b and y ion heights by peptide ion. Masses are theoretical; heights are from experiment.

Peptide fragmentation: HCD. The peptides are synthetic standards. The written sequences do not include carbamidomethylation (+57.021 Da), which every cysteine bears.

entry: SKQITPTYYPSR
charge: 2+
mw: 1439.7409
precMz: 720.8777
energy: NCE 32
mass/charge | abundance | annotation
175.119 | 13 | y1
216.134 | 31 | b2
344.193 | 28 | b3
359.204 | 11 | y3
442.219 | 6 | y7^2+
457.277 | 10 | b4
492.743 | 3 | y8^2+
522.267 | 7 | y4
558.325 | 10 | b5
677.362 | 3 | y11^2+
685.330 | 4 | y5
883.431 | 100 | y7
984.479 | 60 | y8
1097.563 | 41 | y9
1225.621 | 30 | y10

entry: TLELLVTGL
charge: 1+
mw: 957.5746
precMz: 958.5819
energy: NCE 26
mass/charge | abundance | annotation
215.139 | 7 | b2
290.171 | 11 | y3
344.182 | 31 | b3
389.239 | 7 | y4
457.266 | 78 | b4
502.324 | 10 | y5
570.350 | 100 | b5
615.408 | 8 | y6
669.418 | 78 | b6
744.450 | 3 | y7
770.466 | 35 | b7
827.487 | 14 | b8

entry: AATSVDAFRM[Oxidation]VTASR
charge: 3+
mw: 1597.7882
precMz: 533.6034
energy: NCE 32
mass/charge | abundance | annotation
143.081 | 37 | b2
175.119 | 10 | y1
244.129 | 12 | b3
262.151 | 1 | y2
333.188 | 5 | y3
418.724 | 5 | y7^2+
434.236 | 10 | y4
492.258 | 12 | y8^2+
527.777 | 44 | y9^2+
533.304 | 19 | y5
585.290 | 100 | y10^2+
634.824 | 76 | y11^2+
669.330 | 5 | b13^2+
678.340 | 100 | y12^2+
680.340 | 5 | y6
728.864 | 95 | y13^2+
764.383 | 15 | y14^2+

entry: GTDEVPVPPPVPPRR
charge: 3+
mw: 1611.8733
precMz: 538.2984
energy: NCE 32
mass/charge | abundance | annotation
159.076 | 1 | b2
175.119 | 7 | y1
263.166 | 1 | y4^2+
274.103 | 3 | b3
361.227 | 5 | y6^2+
403.146 | 8 | b4
409.753 | 17 | y7^2+
458.280 | 100 | y8^2+
502.214 | 3 | b5
507.814 | 2 | y9^2+
525.326 | 4 | y4
556.340 | 33 | y10^2+
605.875 | 5 | y11^2+
670.396 | 4 | y12^2+
721.447 | 6 | y6
727.909 | 3 | y13^2+
818.500 | 6 | y7
915.552 | 4 | y8

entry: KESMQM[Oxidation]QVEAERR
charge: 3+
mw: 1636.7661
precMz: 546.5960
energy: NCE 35
mass/charge | abundance | annotation
166.114 | 36 | y2^2+
173.092 | 2 | b3^2+
175.119 | 42 | y1
258.145 | 12 | b2
266.154 | 13 | y4^2+
302.642 | 2 | b5^2+
330.675 | 2 | y5^2+
331.220 | 20 | y2
345.177 | 3 | b3
376.159 | 3 | b6^2+
380.209 | 5 | y6^2+
444.238 | 9 | y7^2+
476.217 | 5 | b4
517.756 | 7 | y8^2+
531.300 | 12 | y4
581.785 | 11 | y9^2+
604.276 | 4 | b5
647.306 | 12 | y10^2+
660.342 | 12 | y5
690.822 | 100 | y11^2+
751.311 | 5 | b6
755.343 | 95 | y12^2+
759.411 | 4 | y6

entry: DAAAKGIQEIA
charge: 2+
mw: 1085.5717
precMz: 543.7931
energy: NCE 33
mass/charge | abundance | annotation
187.071 | 100 | b2
203.139 | 52 | y2
258.108 | 76 | b3
314.177 | 5 | b7^2+
329.146 | 28 | b4
332.182 | 3 | y3
378.206 | 24 | b8^2+
442.727 | 16 | b9^2+
457.241 | 9 | b5
460.240 | 2 | y4
514.262 | 15 | b6
627.346 | 66 | b7
755.405 | 30 | b8
758.441 | 5 | y7
829.478 | 5 | y8
884.447 | 88 | b9
900.515 | 6 | y9
997.531 | 1 | b10

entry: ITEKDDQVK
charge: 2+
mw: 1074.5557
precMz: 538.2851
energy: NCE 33
mass/charge | abundance | annotation
147.113 | 32 | y1
215.139 | 19 | b2
431.219 | 13 | y7^2+
481.743 | 100 | y8^2+
732.389 | 21 | y6
861.431 | 43 | y7
962.479 | 40 | y8

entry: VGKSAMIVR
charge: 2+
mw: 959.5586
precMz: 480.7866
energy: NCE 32
mass/charge | abundance | annotation
157.097 | 3 | b2
175.119 | 11 | y1
274.187 | 4 | y2
285.192 | 3 | b3
344.197 | 1 | b7^2+
372.224 | 5 | b4
387.271 | 5 | y3
393.731 | 3 | b8^2+
402.742 | 16 | y7^2+
431.252 | 27 | y8^2+
443.261 | 1 | b5
518.312 | 13 | y4
574.302 | 1 | b6
589.349 | 28 | y5
676.381 | 100 | y6
687.386 | 2 | b7
786.454 | 1 | b8
804.476 | 8 | y7
861.497 | 18 | y8

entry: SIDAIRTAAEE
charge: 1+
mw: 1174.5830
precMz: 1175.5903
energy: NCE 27
mass/charge | abundance | annotation
316.150 | 2 | b3
387.187 | 10 | b4
500.271 | 2 | b5
656.373 | 11 | b6
676.326 | 4 | y6
757.420 | 4 | b7
789.410 | 2 | y7
828.457 | 3 | b8
860.447 | 100 | y8
899.495 | 2 | b9
975.474 | 3 | y9
1028.537 | 33 | b10

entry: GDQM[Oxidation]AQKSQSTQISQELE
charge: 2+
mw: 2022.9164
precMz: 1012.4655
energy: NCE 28
mass/charge | abundance | annotation
148.060 | 55 | y1
173.056 | 5 | b2
261.145 | 59 | y2
301.114 | 32 | b3
390.187 | 41 | y3
448.150 | 51 | b4
495.719 | 8 | b9^2+
518.246 | 30 | y4
519.187 | 46 | b5
539.235 | 7 | b10^2+
589.759 | 19 | b11^2+
605.278 | 64 | y5
647.245 | 62 | b6
653.788 | 74 | b12^2+
710.330 | 46 | b13^2+
718.362 | 18 | y6
753.376 | 7 | y13^2+
753.846 | 19 | b14^2+
775.340 | 27 | b7
817.876 | 18 | b15^2+
846.420 | 13 | y7
862.372 | 34 | b8
882.397 | 100 | b16^2+
926.441 | 16 | y16^2+
938.939 | 15 | b17^2+
947.468 | 8 | y8
990.431 | 79 | b9
1077.463 | 38 | b10
1178.511 | 31 | b11
1249.591 | 6 | y11
1306.569 | 50 | b12
1377.686 | 23 | y12
1419.653 | 92 | b13
1505.744 | 7 | y13
1506.685 | 24 | b14
1576.781 | 9 | y14
1634.744 | 10 | b15